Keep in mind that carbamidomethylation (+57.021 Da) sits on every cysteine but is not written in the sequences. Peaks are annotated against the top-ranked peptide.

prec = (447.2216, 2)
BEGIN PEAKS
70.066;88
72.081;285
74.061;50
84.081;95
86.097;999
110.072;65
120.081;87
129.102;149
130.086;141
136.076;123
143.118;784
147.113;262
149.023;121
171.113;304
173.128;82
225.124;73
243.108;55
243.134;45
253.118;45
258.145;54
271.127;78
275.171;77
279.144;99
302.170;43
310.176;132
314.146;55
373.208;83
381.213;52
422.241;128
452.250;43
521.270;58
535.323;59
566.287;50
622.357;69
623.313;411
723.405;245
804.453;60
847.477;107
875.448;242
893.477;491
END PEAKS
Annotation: {"Imm-K-17": 84.081, "Imm-L/I": 86.097, "y_1-18": 129.102, "y_1-17": 130.086, "Imm-Y": 136.076, "y_1": 147.113, "internal-GNA": 243.108, "a_2": 243.134, "b_2-18": 253.118, "b_2": 271.127, "y_2": 310.176, "internal-GNAA": 314.146, "y_3": 381.213, "y_4": 452.250, "y_5": 566.287, "y_6": 623.313}
Plausible peptides:
1) [+27.9949]-ELGNAAYK: 0.75
Measured neutral mass: 892.429 Da

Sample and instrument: The sample was sourced from Arabidopsis thaliana. Roots labeled with 150 µM biotin for 1 h; streptavidin bead enrichment of biotinylated proteins, SDS-PAGE in-gel trypsin digest, C18 StageTip cleanup; nanoLC-MS/MS on Q Exactive HF, DDA top10 HCD. Peptides were produced with trypsin as the protease. Spectrometer: Q Exactive HF. Where isotope peaks gave a fragment's charge, it was converted to its singly charged m/z.